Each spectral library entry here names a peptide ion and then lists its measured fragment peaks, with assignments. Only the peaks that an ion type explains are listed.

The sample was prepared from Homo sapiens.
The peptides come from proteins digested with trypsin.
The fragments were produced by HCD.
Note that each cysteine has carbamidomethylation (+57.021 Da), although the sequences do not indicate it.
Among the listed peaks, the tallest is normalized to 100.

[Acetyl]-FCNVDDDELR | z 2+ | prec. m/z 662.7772
• 1135.47,15 y9
• 975.44,45 y8
• 958.41,21 y8-NH3
• 861.40,26 y7
• 762.33,47 y6
• 745.30,5 y6-NH3
• 647.30,34 y5
• 532.27,35 y4
• 475.13,7 DDDE internal
• 464.16,7 b3
• 417.25,33 y3
• 399.23,6 y3-H2O
• 373.15,13 y6-NH3++
• 350.12,19 b2
• 332.11,6 b2-H2O
• 322.12,11 a2
• 288.20,36 y2
• 275.08,7 CN internal
• 271.18,9 y2-NH3
• 245.08,9 DE internal
• 175.12,38 y1
• 162.09,100 a1
• 158.09,9 y1-NH3
• 133.04,22 Imm-C(cam)
• 120.08,37 Imm-F
• 112.09,7 Imm-R-NH3
• 102.06,5 Imm-E
Match probability: 99%

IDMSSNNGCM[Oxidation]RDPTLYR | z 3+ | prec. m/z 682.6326
• 966.90,67 y16++
• 958.40,6 y16-NH3++
• 934.91,68 y16-CH4SO++
• 909.39,44 y15++
• 877.39,56 y15-CH4SO++
• 843.87,67 y14++
• 835.36,11 y14-NH3++
• 834.86,6 y14-H2O++
• 811.87,40 y14-CH4SO++
• 800.35,49 y13++
• 768.36,28 y13-CH4SO++
• 756.84,14 y12++
• 724.84,10 y12-CH4SO++
• 699.81,12 y11++
• 667.82,5 y11-CH4SO++
• 649.37,100 y5
• 360.16,4 b3
• 321.16,5 y2-NH3
• 229.12,69 b2
• 219.08,17 MS internal
• 215.14,6 TL internal
• 201.12,45 a2
• 191.08,5 MS-CO internal
• 187.14,4 TL-CO internal
• 175.12,30 y1
• 136.08,12 Imm-Y
• 104.05,32 Imm-M
Match probability: 99%